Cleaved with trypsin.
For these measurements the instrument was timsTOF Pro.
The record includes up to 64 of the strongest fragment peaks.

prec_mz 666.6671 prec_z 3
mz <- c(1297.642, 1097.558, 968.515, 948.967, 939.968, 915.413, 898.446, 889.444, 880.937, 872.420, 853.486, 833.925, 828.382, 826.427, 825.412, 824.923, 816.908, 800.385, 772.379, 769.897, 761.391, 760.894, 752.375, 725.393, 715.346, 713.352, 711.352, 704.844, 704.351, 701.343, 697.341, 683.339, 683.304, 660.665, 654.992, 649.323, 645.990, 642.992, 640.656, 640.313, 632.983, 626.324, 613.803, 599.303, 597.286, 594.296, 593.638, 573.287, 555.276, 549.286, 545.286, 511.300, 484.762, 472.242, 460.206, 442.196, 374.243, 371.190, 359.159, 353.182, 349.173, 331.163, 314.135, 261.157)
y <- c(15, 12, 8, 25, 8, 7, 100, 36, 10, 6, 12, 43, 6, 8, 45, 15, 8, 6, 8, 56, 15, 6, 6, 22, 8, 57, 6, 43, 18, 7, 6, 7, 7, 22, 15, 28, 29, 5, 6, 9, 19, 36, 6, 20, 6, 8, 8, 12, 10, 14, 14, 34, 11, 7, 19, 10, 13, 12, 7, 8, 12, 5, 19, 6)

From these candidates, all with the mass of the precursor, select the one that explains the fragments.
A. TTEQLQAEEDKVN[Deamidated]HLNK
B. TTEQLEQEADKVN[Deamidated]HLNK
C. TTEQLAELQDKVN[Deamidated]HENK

Candidate A. b and y ions matched in the spectrum: 22 for A, 15 for B and 8 for C.

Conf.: very high
Labelled peaks:
y_2 261.16
y_3 374.24
y_4 511.30
y_5 626.32
y_6 725.39
y_7 853.49
y_8 968.52
y_8^2 484.76
y_9 1097.56
y_9^2 549.29
y_10^2 613.80
y_11 1297.64
y_11^2 649.32
y_12^2 713.35
y_13^2 769.90
y_14^2 833.93
y_15^2 898.45
y_15^3 599.30
y_16^2 948.97
y_16^3 632.98
b_4 460.21
b_5 573.29
b_6 701.34
b_7 772.38
y_11-H2O^2 640.31
y_12-H2O^2 704.35
y_12-NH3^2 704.84
y_13-H2O^2 760.89
y_13-NH3^2 761.39
y_14-H2O^2 824.92
y_14-NH3^2 825.41
y_15-H2O^2 889.44
y_16-H2O^2 939.97
b_3-H2O 314.14
b_4-H2O 442.20
b_5-H2O 555.28
b_6-H2O 683.34
prec-H2O^3 660.67
EQL-H2O internal 353.18
TEQ internal 359.16
EQL internal 371.19
TEQL internal 472.24